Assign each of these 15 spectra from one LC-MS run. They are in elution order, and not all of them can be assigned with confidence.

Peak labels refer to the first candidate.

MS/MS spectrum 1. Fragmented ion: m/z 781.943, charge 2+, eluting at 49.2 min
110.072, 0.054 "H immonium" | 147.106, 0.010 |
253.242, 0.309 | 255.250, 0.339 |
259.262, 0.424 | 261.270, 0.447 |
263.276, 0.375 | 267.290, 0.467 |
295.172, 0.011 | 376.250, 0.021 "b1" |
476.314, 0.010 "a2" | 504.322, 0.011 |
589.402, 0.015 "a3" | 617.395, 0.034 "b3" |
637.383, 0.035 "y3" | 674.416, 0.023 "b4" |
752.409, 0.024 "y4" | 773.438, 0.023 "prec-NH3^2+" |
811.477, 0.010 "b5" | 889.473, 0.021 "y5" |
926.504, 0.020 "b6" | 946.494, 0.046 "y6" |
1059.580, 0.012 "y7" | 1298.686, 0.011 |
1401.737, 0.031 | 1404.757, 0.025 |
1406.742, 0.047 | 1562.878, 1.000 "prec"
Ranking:
  [TMTpro]-AQLGHDEGK[TMTpro] (prob. 90%)
Calculated mass: 1561.8710 Da
Bonds covered: 6 of 8

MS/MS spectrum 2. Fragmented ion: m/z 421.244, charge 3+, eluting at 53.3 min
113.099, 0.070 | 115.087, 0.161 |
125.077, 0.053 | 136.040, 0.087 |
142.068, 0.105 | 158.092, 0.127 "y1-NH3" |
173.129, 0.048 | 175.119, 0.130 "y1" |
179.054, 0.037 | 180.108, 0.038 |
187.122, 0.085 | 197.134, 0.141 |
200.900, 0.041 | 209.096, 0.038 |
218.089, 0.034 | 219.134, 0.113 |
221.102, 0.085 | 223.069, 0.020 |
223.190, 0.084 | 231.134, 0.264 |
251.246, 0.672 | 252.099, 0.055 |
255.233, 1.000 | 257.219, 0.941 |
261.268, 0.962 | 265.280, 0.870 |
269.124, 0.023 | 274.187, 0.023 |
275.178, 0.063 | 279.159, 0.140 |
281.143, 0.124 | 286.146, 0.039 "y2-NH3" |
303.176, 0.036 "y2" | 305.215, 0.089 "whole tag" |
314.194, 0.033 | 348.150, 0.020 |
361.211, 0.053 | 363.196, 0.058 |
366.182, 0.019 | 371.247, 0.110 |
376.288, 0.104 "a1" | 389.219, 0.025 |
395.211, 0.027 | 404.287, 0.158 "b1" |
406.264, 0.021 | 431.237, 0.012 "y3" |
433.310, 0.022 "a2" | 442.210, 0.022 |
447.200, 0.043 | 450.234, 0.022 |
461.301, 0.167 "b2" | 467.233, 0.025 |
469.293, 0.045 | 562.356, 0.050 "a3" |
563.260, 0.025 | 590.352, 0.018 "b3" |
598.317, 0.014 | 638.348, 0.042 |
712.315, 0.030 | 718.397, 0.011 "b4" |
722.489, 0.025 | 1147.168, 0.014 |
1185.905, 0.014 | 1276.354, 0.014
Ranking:
  [TMTpro]-VGEQLQQR (prob. 90%)
Calculated mass: 1260.7111 Da
Bonds covered: 7 of 7

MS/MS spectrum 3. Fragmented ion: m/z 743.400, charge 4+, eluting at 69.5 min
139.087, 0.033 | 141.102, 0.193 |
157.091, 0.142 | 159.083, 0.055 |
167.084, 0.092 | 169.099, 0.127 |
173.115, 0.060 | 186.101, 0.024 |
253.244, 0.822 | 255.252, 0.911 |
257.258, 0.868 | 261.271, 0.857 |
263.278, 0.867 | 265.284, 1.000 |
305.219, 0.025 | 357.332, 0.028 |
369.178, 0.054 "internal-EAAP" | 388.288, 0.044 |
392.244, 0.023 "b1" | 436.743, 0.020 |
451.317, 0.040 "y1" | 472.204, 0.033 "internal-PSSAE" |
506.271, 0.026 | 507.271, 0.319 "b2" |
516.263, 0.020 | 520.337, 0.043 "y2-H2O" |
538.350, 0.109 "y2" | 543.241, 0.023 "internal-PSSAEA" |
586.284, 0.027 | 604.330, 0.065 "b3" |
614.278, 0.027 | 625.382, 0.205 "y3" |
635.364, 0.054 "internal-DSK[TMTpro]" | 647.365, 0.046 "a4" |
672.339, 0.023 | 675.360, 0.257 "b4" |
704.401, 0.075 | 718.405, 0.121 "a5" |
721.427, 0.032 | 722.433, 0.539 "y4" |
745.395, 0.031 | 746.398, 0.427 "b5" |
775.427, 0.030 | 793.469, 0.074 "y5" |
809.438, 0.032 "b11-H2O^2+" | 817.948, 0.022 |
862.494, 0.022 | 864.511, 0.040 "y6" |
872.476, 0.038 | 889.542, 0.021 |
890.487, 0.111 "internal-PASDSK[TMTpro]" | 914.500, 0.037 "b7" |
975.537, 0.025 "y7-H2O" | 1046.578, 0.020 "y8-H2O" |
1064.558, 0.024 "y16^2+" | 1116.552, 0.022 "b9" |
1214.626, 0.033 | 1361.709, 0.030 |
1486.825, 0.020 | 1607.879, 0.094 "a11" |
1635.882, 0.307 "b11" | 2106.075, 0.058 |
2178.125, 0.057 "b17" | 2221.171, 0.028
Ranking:
  [TMTpro]-SDPAAPASDSK[TMTpro]PSSAEAAPSSK[TMTpro] (prob. 99%)
Calculated mass: 2969.5763 Da
Bonds covered: 15 of 21

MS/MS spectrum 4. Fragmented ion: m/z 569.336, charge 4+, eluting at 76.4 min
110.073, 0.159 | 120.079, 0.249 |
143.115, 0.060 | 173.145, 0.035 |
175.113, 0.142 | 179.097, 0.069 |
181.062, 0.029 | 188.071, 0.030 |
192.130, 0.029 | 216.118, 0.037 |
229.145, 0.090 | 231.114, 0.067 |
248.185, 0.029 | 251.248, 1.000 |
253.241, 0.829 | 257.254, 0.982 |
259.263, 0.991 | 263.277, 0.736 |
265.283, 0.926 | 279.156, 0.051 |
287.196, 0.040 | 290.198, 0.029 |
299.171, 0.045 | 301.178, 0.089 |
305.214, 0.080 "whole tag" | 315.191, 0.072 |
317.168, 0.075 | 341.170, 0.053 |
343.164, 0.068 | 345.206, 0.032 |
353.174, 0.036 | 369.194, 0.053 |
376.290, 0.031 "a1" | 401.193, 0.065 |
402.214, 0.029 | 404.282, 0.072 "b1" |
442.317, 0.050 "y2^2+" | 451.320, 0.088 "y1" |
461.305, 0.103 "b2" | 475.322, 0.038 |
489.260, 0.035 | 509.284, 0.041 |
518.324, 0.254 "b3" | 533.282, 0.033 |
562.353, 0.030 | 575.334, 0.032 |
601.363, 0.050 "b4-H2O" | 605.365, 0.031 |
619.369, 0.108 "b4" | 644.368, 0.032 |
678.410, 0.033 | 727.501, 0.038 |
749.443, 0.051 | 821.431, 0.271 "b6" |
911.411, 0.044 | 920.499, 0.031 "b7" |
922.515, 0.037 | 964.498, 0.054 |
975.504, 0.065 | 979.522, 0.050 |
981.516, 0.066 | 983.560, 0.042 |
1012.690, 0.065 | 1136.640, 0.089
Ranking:
  [TMTpro]-VGGTSDVEVNEK[TMTpro]K[TMTpro] (prob. 90%)
Calculated mass: 2273.3049 Da
Bonds covered: 8 of 12

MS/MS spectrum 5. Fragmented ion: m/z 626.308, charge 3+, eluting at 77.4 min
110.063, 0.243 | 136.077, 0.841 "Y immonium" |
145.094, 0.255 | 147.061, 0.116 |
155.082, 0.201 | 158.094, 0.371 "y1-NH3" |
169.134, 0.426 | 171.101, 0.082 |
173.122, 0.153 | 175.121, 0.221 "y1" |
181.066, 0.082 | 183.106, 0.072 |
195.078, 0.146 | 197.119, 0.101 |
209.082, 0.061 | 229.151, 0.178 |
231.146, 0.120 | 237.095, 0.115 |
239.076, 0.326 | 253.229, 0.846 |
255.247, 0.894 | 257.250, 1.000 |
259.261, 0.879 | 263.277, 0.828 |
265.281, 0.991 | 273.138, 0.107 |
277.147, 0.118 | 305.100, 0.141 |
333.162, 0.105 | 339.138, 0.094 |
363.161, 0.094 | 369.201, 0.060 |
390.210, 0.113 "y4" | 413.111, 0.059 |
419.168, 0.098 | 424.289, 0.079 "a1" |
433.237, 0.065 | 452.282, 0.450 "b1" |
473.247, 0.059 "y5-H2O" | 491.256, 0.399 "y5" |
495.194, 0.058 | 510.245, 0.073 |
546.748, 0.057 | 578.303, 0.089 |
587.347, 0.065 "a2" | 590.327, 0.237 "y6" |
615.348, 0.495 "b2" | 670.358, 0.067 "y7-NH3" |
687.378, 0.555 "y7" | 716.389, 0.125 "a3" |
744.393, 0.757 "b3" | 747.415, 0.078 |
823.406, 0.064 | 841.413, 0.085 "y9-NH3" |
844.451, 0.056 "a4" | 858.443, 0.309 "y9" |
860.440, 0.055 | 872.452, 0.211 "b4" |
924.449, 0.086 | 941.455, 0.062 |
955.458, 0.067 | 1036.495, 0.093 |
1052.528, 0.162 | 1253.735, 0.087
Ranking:
  [TMTpro]-FYEQM[Oxidation]NGPVTAGSR (prob. 99%)
Calculated mass: 1875.9110 Da
Bonds covered: 10 of 13

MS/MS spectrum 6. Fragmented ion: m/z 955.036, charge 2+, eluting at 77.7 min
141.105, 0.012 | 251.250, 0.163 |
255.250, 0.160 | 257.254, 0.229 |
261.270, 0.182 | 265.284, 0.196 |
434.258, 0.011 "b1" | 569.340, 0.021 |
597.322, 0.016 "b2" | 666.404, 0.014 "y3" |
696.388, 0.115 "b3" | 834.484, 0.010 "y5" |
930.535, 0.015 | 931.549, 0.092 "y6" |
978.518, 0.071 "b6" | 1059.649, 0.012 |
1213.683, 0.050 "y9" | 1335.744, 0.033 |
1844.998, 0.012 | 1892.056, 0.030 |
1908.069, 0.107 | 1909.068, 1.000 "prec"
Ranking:
  [TMTpro]-EYVPGQPPASQK[TMTpro] (prob. 90%)
Calculated mass: 1908.0602 Da
Bonds covered: 6 of 11

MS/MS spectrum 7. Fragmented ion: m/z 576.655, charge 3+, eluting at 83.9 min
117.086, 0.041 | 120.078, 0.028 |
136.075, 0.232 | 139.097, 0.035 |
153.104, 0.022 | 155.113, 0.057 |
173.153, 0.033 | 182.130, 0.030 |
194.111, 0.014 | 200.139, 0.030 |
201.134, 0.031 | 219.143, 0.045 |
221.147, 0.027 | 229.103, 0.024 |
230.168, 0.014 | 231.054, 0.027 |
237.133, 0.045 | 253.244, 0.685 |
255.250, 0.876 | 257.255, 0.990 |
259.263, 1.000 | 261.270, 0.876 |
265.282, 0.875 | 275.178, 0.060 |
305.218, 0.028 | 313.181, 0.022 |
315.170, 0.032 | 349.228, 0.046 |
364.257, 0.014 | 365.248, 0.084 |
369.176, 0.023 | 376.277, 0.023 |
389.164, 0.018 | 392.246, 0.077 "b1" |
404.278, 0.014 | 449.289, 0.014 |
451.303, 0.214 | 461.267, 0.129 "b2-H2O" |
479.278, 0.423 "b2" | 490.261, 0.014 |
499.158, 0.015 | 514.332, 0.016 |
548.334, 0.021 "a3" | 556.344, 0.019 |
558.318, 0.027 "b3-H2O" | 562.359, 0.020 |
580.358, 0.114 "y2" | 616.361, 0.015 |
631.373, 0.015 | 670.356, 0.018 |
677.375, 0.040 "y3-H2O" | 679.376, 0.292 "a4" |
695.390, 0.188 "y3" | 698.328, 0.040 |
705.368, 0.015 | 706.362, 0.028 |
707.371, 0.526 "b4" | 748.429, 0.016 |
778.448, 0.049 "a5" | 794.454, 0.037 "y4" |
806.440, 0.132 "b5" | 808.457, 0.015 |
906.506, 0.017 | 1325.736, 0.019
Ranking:
  [TMTpro]-SSPMVQVDEK[TMTpro] (prob. 99%)
Calculated mass: 1726.9421 Da
Bonds covered: 7 of 9

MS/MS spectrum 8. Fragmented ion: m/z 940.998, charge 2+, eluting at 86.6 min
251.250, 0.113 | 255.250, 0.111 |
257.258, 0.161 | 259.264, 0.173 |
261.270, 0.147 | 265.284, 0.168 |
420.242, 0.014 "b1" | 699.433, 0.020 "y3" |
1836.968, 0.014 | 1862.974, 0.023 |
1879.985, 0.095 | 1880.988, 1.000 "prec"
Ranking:
  [TMTpro]-DTPAYSQDTFK[TMTpro] (prob. 60%)

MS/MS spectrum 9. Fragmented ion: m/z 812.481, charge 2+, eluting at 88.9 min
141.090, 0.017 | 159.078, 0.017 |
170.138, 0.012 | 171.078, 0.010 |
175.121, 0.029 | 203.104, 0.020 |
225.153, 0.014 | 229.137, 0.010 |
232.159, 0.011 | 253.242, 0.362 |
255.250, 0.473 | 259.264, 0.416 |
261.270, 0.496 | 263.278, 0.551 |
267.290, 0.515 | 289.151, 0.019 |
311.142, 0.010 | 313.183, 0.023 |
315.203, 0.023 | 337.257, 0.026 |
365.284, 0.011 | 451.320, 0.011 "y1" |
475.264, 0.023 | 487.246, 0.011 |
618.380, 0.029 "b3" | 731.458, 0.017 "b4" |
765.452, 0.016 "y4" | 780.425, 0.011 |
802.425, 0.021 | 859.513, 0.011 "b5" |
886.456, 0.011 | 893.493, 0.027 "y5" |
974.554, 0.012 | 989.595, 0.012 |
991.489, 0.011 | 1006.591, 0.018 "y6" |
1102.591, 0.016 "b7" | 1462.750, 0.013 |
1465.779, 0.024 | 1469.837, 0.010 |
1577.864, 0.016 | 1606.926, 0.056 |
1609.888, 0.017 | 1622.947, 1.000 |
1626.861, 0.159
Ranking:
  [TMTpro]-AELLQNEAK[TMTpro] (prob. 90%)
Calculated mass: 1622.9489 Da
Bonds covered: 5 of 8

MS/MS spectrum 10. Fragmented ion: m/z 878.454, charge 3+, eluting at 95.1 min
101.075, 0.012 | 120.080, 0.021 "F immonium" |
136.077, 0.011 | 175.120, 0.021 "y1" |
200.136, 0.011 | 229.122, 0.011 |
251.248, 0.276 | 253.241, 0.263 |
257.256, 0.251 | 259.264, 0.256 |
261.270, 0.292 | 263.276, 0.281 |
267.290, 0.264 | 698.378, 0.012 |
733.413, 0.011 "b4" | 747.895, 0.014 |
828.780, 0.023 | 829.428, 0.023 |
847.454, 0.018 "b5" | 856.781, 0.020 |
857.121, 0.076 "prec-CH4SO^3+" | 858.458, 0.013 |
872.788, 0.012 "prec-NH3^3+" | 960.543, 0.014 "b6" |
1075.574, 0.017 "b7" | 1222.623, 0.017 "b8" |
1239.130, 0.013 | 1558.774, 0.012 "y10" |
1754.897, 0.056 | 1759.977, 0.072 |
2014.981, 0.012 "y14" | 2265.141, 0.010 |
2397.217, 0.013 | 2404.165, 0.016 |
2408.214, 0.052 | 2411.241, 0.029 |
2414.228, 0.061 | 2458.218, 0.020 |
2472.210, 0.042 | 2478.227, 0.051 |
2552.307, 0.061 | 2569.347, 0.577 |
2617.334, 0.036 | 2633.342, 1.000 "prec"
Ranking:
  [TMTpro]-SNLNNIDFQM[Oxidation]AAEEEK[TMTpro]R (prob. 90%)
Calculated mass: 2632.3412 Da
Bonds covered: 7 of 16

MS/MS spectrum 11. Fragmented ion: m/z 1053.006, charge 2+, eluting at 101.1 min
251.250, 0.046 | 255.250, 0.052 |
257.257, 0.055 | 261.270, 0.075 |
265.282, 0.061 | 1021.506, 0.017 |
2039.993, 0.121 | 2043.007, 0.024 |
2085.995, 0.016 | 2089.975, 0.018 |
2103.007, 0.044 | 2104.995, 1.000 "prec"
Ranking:
  [TMTpro]-DC[Carbamidomethyl]FIVSEGANTM[Oxidation]DIGR (prob. 60%)

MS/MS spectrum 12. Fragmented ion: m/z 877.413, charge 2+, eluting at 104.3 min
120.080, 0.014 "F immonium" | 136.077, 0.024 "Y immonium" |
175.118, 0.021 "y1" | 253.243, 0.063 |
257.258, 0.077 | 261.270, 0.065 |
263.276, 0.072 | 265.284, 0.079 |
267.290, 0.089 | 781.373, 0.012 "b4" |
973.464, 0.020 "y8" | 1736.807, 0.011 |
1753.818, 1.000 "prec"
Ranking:
  [TMTpro]-EMTDAAMFYTNR (prob. 60%)

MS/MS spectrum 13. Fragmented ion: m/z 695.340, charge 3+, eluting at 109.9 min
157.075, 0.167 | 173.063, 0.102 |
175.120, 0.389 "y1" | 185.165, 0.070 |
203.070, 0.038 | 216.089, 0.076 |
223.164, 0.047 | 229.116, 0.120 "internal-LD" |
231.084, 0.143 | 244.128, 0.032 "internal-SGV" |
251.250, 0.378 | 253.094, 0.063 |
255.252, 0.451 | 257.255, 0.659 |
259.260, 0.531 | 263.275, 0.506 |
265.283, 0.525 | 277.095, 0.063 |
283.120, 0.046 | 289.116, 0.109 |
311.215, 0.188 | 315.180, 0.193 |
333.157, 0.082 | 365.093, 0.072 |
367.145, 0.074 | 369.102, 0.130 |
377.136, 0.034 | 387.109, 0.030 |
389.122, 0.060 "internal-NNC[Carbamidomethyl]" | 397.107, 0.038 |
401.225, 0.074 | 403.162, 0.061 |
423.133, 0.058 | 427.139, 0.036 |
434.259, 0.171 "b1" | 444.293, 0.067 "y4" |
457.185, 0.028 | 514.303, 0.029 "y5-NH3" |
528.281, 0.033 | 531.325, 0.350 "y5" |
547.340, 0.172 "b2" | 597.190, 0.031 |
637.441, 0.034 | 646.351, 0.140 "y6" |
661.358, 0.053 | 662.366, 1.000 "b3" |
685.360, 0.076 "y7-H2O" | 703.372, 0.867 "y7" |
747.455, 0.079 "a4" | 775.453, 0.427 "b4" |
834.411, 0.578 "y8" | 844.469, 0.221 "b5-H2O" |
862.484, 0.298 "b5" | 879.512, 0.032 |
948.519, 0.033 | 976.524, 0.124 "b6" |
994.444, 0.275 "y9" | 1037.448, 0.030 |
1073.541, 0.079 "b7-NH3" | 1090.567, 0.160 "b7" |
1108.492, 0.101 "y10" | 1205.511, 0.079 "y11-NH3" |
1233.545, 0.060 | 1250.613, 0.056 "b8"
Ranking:
  [TMTpro]-ELDLSNNC[Carbamidomethyl]MGDSGVLR (prob. 99%)
Calculated mass: 2082.9999 Da
Bonds covered: 13 of 15

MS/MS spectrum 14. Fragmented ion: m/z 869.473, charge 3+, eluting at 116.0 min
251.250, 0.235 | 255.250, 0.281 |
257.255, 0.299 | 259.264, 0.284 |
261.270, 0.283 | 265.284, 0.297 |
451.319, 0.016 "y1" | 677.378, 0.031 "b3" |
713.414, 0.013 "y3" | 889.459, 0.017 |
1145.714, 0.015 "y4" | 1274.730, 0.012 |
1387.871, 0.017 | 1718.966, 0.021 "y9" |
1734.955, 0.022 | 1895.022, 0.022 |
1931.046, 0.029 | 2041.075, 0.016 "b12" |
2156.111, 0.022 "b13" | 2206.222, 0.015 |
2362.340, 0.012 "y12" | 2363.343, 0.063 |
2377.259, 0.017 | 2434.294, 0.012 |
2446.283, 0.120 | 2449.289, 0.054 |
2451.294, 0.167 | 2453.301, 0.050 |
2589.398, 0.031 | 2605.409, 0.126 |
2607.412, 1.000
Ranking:
  [Acetyl]-SDK[TMTpro]PNMAEIEK[TMTpro]FDK[TMTpro] (prob. 90%)
Calculated mass: 2605.4243 Da
Bonds covered: 7 of 13

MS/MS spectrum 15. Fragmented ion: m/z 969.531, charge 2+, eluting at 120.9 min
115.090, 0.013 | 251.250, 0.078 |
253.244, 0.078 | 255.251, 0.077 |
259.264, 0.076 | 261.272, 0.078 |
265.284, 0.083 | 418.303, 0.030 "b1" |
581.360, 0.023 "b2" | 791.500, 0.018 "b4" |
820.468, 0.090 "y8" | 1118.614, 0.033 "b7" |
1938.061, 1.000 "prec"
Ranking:
  [TMTpro]-IYPLPDDPSVPAPPR (prob. 90%)
Calculated mass: 1937.0583 Da
Bonds covered: 4 of 14

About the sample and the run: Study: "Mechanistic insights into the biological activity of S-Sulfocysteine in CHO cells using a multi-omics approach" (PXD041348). Derived from Cricetulus griseus. Recorded for this sample: run type: fraction series; strain: CHO-K1 GS; material: cells; extract: tryptic peptides, high pH reversed-phase fraction; fraction: fraction 2. Digestion: trypsin. The data come from timsTOF Pro.